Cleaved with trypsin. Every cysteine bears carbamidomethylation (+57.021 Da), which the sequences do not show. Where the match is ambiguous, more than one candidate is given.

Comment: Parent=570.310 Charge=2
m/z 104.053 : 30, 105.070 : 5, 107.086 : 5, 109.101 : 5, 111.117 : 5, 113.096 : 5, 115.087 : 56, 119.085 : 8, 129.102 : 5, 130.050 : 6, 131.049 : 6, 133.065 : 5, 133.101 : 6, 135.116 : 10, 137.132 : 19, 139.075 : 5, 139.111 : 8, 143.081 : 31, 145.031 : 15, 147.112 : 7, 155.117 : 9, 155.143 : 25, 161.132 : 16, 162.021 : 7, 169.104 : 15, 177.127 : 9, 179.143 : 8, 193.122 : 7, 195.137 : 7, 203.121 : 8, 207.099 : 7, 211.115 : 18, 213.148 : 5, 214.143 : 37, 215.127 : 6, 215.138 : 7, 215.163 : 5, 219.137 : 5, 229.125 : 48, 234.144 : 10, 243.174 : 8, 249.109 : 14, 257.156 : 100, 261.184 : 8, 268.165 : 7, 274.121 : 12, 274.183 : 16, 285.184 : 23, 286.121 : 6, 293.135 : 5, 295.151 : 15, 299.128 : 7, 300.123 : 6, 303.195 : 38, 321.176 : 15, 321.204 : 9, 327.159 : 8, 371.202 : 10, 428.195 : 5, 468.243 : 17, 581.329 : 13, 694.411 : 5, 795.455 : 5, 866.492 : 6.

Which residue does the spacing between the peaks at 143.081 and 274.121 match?
Gap: 131.040 | Match: methionine (M) | Residue mass: 131.040

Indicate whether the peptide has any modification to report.
Yes. Present: carbamylation on the N-terminus.

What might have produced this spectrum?
(+43.01)-VMATLLFSSK (prob. 85%)

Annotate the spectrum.
104.053 (Imm-M) | 115.087 (a1) | 129.102 (y1-H2O) | 143.081 (b1) | 147.112 (y1) | 234.144 (y2) | 274.121 (b2) | 321.176 (y3) | 428.195 (b4-H2O) | 468.243 (y4) | 581.329 (y5) | 694.411 (y6) | 795.455 (y7) | 866.492 (y8)

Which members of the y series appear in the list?
y1, y2, y3, y4, y5, y6, y7 and y8.

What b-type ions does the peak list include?
b1 and b2.